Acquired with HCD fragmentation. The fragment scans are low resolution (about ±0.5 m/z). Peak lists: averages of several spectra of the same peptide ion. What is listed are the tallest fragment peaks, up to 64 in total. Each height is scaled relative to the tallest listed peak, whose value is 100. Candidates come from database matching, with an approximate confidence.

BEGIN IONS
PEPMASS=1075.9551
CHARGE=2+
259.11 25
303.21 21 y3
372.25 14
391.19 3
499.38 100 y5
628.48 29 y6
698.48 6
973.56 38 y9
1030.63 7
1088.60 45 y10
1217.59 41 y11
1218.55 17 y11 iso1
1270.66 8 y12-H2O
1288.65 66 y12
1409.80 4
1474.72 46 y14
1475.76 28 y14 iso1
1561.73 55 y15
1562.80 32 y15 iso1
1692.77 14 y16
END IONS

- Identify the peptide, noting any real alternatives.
  SLEEMSGEAEDSEEEPVGAR, 0.99

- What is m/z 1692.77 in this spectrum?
  The ion observed at m/z 1692.77 is y16. It represents the last 16 residues (MSGEAEDSEEEPVGAR), charge 1+.

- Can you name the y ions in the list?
  y3, y5, y6, y9, y10, y11, y12, y14, y15 and y16.

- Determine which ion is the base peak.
  That peak, m/z 499.38, is y5: the last 5 residues (PVGAR), charge 1+.